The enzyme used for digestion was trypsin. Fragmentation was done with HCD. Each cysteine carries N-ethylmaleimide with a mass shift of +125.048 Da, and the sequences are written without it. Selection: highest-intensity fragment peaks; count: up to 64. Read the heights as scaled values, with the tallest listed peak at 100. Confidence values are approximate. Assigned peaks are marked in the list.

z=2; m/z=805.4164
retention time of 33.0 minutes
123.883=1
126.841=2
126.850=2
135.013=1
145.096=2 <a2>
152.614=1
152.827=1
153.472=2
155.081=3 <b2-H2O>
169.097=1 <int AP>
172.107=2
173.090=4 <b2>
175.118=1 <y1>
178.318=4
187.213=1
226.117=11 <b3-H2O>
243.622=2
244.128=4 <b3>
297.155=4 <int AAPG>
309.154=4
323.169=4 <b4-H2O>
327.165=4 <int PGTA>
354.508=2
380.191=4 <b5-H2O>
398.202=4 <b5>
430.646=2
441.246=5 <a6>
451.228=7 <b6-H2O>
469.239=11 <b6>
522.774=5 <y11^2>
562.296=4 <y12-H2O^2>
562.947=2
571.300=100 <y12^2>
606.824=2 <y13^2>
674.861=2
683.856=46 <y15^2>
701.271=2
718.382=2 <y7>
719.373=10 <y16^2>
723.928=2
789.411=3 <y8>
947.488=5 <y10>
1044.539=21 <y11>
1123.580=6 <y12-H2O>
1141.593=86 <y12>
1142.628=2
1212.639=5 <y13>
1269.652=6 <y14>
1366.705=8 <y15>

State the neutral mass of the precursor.
1608.818 Da [(m/z − 1.00728) × 2].

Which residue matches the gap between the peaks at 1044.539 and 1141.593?
A difference of 97.054 is observed; it matches proline (P), residue mass 97.053.

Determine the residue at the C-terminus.
Arginine, i.e. R.

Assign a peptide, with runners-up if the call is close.
TAAPGAPPGTASTANGIR (0.99)